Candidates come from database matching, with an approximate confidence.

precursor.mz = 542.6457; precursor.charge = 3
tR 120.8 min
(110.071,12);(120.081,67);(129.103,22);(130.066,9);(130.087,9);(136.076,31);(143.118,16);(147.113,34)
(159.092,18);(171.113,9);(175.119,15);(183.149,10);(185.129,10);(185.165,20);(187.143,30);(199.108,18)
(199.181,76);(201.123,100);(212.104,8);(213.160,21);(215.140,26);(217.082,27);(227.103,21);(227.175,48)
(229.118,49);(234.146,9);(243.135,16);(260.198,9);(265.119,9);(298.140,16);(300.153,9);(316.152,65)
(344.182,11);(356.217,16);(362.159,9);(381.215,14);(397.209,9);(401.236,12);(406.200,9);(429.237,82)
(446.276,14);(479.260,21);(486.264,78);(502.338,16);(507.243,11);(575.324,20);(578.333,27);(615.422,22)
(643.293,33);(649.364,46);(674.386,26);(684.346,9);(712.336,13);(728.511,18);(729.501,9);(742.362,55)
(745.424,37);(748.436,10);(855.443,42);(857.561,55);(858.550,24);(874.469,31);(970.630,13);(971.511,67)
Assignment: TDVIILPEAVEWIK
Estimated confidence: 99%
PTMs: none
Formula: C77H124N16O22
Calculated mass: 1624.9076 Da
Mass error: +4.7 ppm
Organism: Rattus norvegicus
Order not fixed by the main ion series: T1-D2
Peaks accounted for: y1-H2O at 129.10, y1-NH3 at 130.09, y1 at 147.11, immonium W at 159.09, b2 at 217.08, y2 at 260.20, b3-H2O at 298.14, b3 at 316.15, internal PEAV at 397.21, b4 at 429.24, y3 at 446.28, y8²⁺ at 486.26, y4 at 575.32, y5 at 674.39, internal PEAVEW at 712.34, y6 at 745.42, y7 at 874.47, y8 at 971.51

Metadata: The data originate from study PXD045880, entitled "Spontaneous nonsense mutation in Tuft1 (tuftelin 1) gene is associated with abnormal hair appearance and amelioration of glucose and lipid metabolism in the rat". The sample is from Rattus norvegicus. The sample: strain: BXH6 recombinant inbred; material: liver; genotype: Tuft1 nonsense mutant. Proteolytic enzyme: trypsin. Acquisition details: instrument Orbitrap Exploris 480, fragmentation HCD.